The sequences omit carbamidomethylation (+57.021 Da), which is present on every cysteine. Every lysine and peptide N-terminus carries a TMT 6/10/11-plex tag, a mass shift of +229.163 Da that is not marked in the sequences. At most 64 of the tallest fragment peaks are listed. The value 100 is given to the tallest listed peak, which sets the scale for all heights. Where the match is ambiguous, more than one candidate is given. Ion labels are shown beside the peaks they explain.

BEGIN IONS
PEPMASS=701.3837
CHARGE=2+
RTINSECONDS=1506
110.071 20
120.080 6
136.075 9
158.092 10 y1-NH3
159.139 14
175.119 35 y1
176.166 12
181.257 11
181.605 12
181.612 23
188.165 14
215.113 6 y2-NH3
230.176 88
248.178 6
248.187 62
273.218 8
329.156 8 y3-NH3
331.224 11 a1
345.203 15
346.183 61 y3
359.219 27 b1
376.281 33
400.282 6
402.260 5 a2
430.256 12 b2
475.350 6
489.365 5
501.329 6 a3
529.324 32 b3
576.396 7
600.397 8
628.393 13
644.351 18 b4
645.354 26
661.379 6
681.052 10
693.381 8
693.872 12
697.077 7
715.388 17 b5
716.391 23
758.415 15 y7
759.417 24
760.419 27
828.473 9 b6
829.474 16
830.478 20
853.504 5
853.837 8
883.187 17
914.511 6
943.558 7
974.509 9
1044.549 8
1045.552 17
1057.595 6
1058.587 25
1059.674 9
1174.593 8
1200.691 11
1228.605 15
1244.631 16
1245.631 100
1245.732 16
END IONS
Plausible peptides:
* EAVDALLDNGR (confidence 0.99)
Molecular formula: C56[13C]4H101N16[15N]O21
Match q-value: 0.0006
Source protein: DNA-directed RNA polymerase subunit beta' (rpoC, P0A8T8)
Protein positions: 301-311
Species: Escherichia coli
Peptide ends: one end was not made by the enzyme
Order taken from the database: L7-D8, N9-G10

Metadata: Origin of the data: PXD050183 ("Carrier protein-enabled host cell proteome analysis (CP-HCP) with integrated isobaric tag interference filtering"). Organism: Escherichia coli. Sample conditions: strain: DH5-alpha; material: cell lysate digest; medium: LB broth. Protease for the digest: trypsin. Note that the data were acquired on Orbitrap Fusion with HCD fragmentation.